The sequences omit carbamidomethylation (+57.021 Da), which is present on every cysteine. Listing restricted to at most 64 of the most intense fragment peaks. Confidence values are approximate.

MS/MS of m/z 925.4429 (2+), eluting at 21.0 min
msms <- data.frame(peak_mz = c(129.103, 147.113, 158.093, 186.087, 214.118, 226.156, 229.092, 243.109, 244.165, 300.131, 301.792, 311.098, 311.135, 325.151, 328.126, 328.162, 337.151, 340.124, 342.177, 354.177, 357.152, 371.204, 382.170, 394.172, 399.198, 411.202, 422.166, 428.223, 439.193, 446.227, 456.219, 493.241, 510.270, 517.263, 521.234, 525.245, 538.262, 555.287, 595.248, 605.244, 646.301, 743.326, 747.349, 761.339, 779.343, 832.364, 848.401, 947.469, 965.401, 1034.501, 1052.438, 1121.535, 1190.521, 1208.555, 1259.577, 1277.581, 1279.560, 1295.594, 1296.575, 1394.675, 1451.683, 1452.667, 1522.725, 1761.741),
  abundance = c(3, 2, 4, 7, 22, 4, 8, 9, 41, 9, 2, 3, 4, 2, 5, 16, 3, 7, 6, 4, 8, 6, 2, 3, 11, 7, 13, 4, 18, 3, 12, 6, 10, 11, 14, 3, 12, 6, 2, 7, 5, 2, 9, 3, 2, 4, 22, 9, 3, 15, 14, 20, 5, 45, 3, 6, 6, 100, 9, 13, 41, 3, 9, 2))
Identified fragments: y1 (147.113); y2 (244.165); y4 (446.227); y5 (517.263); y6 (646.301); y7 (747.349); y8 (848.401); y9 (947.469); y10 (1034.501); y11 (1121.535); y12 (1208.555); y13 (1295.594); y14 (1394.675); y15 (1451.683); y16 (1522.725); b2 (214.118); b3 (328.162); b4 (399.198); b5 (456.219); b6 (555.287); y1-H2O (129.103); y2-H2O (226.156); y13-H2O (1277.581); b3-NH3 (311.135); b4-NH3 (382.170); b5-NH3 (439.193); b6-NH3 (538.262); a4 (371.204); a5 (428.223); internal NA-CO (158.093); internal NA (186.087); internal NN (229.092); internal NAG (243.109); internal NNA (300.131); internal NAGV (342.177); internal NNAG (357.152)
Proposed sequence: VNNAGVSSSSVTTEASDPK (very strong)
Mods: none
Elemental formula: C74H124N22O33
Calculated monoisotopic mass: 1848.8701 Da
Explained intensity: 78%
Bonds covered: 16 of 18
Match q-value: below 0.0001
Source protein: Uncharacterized protein (SMACR_06851, A0A8S8ZPC3)
Organism: Sordaria macrospora
Observed mass: 1848.871 Da
Specificity: one end was not made by the enzyme
Residues the ladder does not order: V1-N2, S16-D17

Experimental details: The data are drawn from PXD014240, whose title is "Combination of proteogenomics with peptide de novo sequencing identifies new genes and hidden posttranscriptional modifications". Derived from Sordaria macrospora. Proteogenomics study refining the genome annotation of the model fungus Sordaria macrospora by combining database searches, six-frame translation and de novo peptide sequencing. Wild-type mycelium was grown in different media (BMM, CM, SWG) and for different times (2 to 7 days) to cover developmental and physiological states, including detection of A-to-I RNA editing events. Sample details: strain: R19027 (wild type); genotype: wild type; genome: PRJNA391581; material: mycelium; time: 7 days; medium: BMM liquid medium; method: trypsin digestion, pH 8. Digestion of the proteins employed trypsin.